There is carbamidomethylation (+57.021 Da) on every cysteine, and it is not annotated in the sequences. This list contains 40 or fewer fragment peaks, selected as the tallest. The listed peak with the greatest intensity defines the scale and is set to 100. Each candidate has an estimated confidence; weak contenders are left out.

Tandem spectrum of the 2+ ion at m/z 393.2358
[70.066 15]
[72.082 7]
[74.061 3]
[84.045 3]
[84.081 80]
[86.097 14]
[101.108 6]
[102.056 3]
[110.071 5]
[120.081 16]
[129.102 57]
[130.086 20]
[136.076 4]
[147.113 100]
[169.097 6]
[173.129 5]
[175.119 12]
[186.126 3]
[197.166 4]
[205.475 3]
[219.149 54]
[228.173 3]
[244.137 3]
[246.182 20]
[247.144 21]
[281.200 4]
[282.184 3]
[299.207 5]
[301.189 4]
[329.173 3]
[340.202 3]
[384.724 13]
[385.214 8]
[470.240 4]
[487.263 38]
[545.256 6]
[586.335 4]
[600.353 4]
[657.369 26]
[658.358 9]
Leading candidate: KGLPQSR (0.95)
Mods: none | Calculated monoisotopic mass: 784.4555 Da | Cleavages seen: 4 of 6
Peak assignments: 70.066 = immonium P; 84.045 = immonium Q-NH3; 84.081 = immonium K-NH3; 86.097 = immonium L/I; 101.108 = a1; 169.097 = b2-NH3; 175.119 = y1; 186.126 = b2; 244.137 = y4²⁺; 281.200 = b3-H2O; 282.184 = b3-NH3; 299.207 = b3; 384.724 = parent-NH3²⁺; 470.240 = y4-NH3; 487.263 = y4; 600.353 = y5; 657.369 = y6

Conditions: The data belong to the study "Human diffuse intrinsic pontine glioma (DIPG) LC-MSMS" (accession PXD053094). Derived from Homo sapiens. Experimental condition: material: anti-Flag immunoprecipitate from whole-cell lysate; extract: Flag affinity pull-down, SDS-PAGE gel bands. Protease for the digest: trypsin. Fragmentation: HCD; instrument: Q Exactive HF.